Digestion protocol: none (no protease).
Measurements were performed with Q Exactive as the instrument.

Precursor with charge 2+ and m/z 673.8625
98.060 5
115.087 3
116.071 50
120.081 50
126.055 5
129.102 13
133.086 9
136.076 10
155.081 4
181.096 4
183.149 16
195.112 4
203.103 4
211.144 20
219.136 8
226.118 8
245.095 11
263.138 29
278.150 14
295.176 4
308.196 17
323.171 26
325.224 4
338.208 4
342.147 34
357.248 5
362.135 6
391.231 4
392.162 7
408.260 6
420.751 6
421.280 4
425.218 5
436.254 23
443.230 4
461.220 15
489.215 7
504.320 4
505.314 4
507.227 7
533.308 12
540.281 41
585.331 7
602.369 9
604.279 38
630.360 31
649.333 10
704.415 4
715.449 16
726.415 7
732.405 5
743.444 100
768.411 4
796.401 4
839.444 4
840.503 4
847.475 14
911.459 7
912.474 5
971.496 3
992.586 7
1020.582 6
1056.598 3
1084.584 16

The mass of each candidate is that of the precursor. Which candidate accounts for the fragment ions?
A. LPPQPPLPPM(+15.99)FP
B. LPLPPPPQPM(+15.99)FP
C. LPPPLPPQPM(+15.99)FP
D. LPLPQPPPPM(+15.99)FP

Answer: A (LPPQPPLPPM(+15.99)FP). Count the b and y ions that match: 12 for A, 7 for B, 7 for C and 9 for D.

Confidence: firm
Annotation:
* 116.071 = y1
* 263.138 = y2
* 507.227 = y4
* 604.279 = y5
* 211.144 = b2
* 308.196 = b3
* 436.254 = b4
* 533.308 = b5
* 630.360 = b6
* 743.444 = b7
* 840.503 = b8
* 1084.584 = b10
* 98.060 = y1-H2O
* 392.162 = y3-H2O
* 443.230 = y4-CH4SO
* 489.215 = y4-H2O
* 540.281 = y5-CH4SO
* 847.475 = y8-CH4SO
* 726.415 = b7-NH3
* 1020.582 = b10-CH4SO
* 183.149 = a2
* 408.260 = a4
* 505.314 = a5
* 602.369 = a6
* 715.449 = a7
* 195.112 = internal PP
* 226.118 = internal PQ
* 245.095 = internal PM(+15.99)
* 323.171 = internal PPQ
* 342.147 = internal PPM(+15.99)
* 649.333 = internal PPLPPM(+15.99)
* 120.081 = immonium F